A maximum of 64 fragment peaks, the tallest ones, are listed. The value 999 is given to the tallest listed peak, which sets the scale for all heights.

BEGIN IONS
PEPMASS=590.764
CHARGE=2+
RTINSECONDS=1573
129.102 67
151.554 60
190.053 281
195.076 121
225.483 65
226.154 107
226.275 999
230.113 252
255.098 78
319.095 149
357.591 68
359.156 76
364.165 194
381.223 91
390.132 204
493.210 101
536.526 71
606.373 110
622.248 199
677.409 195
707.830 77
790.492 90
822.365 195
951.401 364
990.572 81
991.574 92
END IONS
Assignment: TQESLEEGC[Carbamidomethyl]K (prob. 99%)
Modifications: carbamidomethylation on C9; Formula: C46H77N13O21S; Monoisotopic mass: 1179.5078 Da; Matched intensity: 33%; Backbone bonds with an ion: 5 of 9; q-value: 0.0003; Source protein: Succinate dehydrogenase [ubiquinone] flavoprotein subunit, mitochondrial (CHLRE_14g619133v5, A8HP06); Residues: 517-526; Protein's organism: Chlamydomonas reinhardtii; Measured neutral mass: 1179.513 Da; Order taken from the database: T1-Q2, S4-L5, G8-K10
Matched peaks:
129.10 y1-H2O
230.11 b2
359.16 b3
364.17 y3
493.21 y4
622.25 y5
822.37 y7
951.40 y8

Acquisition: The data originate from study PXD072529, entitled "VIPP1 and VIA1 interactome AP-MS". Species in the dataset: Synechocystis sp. PCC 6803 and Chlamydomonas reinhardtii. Digitonin lysis, anti-VIPP1 (Protein A Dynabeads) or anti-FLAG M2 immunoprecipitation, SDS-PAGE, in-gel reduction, alkylation and trypsin digestion; nano-LC C18 with Orbitrap Exploris 480 FAIMS DDA or Orbitrap Astral DIA. Sample conditions: extract: co-immunoprecipitation eluate, in-gel trypsin digest. Proteins were proteolysed with trypsin. Dissociation method: HCD.